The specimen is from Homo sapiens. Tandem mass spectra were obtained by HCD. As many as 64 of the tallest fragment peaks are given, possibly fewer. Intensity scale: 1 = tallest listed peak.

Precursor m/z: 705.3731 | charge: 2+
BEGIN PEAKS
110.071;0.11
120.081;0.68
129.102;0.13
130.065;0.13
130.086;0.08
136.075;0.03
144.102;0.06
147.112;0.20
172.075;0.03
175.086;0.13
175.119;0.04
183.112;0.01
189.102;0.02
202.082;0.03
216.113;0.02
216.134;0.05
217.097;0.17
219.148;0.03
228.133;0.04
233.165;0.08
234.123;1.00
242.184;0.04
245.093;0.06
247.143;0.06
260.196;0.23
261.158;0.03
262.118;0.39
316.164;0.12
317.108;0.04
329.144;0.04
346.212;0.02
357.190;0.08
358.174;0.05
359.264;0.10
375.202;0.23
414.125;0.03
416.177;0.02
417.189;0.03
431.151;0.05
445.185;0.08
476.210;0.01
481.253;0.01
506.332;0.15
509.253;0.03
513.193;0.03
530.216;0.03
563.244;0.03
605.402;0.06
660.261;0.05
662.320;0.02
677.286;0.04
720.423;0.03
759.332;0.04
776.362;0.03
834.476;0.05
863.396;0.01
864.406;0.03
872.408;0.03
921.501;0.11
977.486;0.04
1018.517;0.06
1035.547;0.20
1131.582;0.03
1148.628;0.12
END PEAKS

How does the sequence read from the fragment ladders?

The precursor, m/z 705.3731 with charge state 2+, has neutral mass 1408.732 Da.

y series, C-terminal end first, starting from the mass of water plus a proton (19.018):
y1 147.112: +128.094 = K
y2 260.196: +113.084 = L/I
y3 359.264: +99.068 = V
y4 506.332: +147.068 = F
y5 605.402: +99.070 = V
y6 720.423: +115.021 = D
y7 834.476: +114.053 = N
y8 921.501: +87.025 = S
y9 1035.547: +114.046 = N
y10 1148.628: +113.081 = L/I
From: last y ion; to: whole peptide (MH+); difference: 261.11 = possibly F + N

With a proton (1.007) as the starting point, the b ladder from the N-terminus reads:
b2 262.118: +261.111 = possibly F + N
b3 375.202: +113.084 = L/I

Together the steps give [261.111]LNSNDVFVLK, with each open stretch written as its mass. Leu and Ile weigh the same, so both are written L.

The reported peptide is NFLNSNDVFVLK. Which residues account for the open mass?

The gap of 261.111 is NF, calculated 261.111.
Whole peptide: calculated 1408.735 Da, measured 1408.732.

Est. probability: 99%
Assignments: 120.081 is immonium F, 129.102 is y1-H2O+, 130.086 is y1-NH3+, 147.112 is y1+, 202.082 is int NS, 219.148 is int VF-CO, 228.133 is int LN, 233.165 is int FL-CO, 234.123 is a2+, 242.184 is y2-H2O+, 245.093 is b2-NH3+, 247.143 is int VF, 260.196 is y2+, 261.158 is int FL, 262.118 is b2+, 317.108 is int SND, 329.144 is int NDV, 346.212 is int VFV, 357.190 is b3-H2O+, 358.174 is b3-NH3+, 359.264 is y3+, 375.202 is b3+, 416.177 is int SNDV, 431.151 is int NSND, 476.210 is int NDVF, 506.332 is y4+, 605.402 is y5+, 720.423 is y6+, 834.476 is y7+, 921.501 is y8+, 1018.517 is y9-NH3+, 1035.547 is y9+, 1148.628 is y10+